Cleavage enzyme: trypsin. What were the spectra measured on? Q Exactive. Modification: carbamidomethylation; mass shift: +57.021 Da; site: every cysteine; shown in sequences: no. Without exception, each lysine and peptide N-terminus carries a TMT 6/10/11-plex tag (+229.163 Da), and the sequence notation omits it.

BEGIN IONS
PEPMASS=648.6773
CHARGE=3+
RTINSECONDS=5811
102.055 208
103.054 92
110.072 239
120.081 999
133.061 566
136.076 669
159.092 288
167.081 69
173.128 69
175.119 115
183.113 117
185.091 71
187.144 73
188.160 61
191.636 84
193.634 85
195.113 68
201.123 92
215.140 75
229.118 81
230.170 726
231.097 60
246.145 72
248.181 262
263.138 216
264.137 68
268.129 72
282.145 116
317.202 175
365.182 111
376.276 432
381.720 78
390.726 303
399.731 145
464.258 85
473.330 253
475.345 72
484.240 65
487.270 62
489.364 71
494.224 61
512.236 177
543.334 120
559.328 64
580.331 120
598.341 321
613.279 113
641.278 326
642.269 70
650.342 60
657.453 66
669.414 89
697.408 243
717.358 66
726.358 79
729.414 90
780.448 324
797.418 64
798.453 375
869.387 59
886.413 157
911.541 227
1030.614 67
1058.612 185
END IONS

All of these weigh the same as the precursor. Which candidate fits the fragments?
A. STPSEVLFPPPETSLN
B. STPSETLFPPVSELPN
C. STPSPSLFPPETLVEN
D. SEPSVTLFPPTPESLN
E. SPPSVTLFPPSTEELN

The answer is E.

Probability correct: 0.99
Annotated peaks: 102.06 -> Imm-E; 120.08 -> Imm-F; 133.06 -> y1; 229.12 -> y2-NH3; 230.17 -> intact tag; 246.15 -> y2; 282.15 -> PPS internal; 317.20 -> b1; 512.24 -> PPSTE internal; 580.33 -> b4-H2O; 598.34 -> b4; 641.28 -> PPSTEE internal; 669.41 -> a5; 697.41 -> b5; 780.45 -> b6-H2O; 798.45 -> b6; 869.39 -> y8-NH3; 886.41 -> y8; 911.54 -> b7; 1030.61 -> a8; 1058.61 -> b8